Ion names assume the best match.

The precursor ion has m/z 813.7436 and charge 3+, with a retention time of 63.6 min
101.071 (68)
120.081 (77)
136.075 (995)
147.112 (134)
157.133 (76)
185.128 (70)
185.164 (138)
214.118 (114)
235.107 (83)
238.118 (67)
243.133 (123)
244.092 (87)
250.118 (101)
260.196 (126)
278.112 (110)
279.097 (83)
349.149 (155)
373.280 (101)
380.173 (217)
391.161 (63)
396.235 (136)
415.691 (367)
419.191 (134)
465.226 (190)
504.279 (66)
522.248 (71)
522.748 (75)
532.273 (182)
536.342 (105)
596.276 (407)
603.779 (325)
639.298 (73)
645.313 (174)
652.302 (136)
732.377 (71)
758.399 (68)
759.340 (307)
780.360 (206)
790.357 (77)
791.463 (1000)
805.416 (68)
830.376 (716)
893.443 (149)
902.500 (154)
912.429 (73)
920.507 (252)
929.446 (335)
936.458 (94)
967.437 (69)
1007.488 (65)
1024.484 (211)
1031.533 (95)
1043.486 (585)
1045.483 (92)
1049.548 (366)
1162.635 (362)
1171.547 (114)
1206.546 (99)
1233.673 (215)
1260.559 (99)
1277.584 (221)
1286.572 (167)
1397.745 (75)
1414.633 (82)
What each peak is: {"147.11": "y1 +K", "260.20": "y2 +L", "373.28": "y3 +I", "536.34": "y4 +Y", "791.46": "y7 +PGT", "396.24": "y7^2", "920.51": "y8 +E", "1049.55": "y9 +E", "1162.64": "y10 +L", "1233.67": "y11 +A", "596.28": "b6", "759.34": "b7 +Y", "380.17": "b7^2", "830.38": "b8 +A", "415.69": "b8^2", "929.45": "b9 +V", "465.23": "b9^2", "1043.49": "b10 +N", "522.25": "b10^2", "1206.55": "b11 +Y", "603.78": "b11^2", "1277.58": "b12 +A", "639.30": "b12^2", "902.50": "y8-H2O", "1031.53": "y9-H2O", "1260.56": "b12-NH3", "157.13": "int. AL-CO", "185.13": "int. AL", "214.12": "int. NV", "235.11": "int. YA", "243.13": "int. LE", "250.12": "int. NY-CO", "278.11": "int. NY", "349.15": "int. NYA", "419.19": "int. PGTY", "532.27": "int. PGTYI", "136.08": "imm. Y", "522.75": "b10^2 isotope"}
Top candidate: HTGSNVYAVNYALEEPGTYILK - 99%
Mods: none
Molecular formula: C111H167N27O35
Calculated monoisotopic mass: 2438.2118 Da
Mass error: -1.2 ppm
Explained intensity: 78%
Bonds covered: 14 of 21
Protein: Filamin-A-like (LOC116305872, A0A6P8IWE9)
Position in protein: 2885-2906
Measured neutral mass: 2438.209 Da
Order taken from the database: H1-V6, P16-T18

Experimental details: Biological source: Actinia fragacea. Proteome survey of the sea anemone Actinia fragacea, comparing the venomous nematocyst extract with four tissues (acrorhagi, tentacles, mesenteric filaments, column) and mucus secretion. Nematocysts were isolated from pooled tentacles of specimen batches, and tissues and mucus were dissected from three specimens, to catalogue toxins, antimicrobial peptides and other bioactive proteins. Experimental condition: material: nematocysts; extract: SDT buffer protein extract, trypsin digest. Enzyme used for proteolysis: trypsin. Instrument | Q Exactive HF.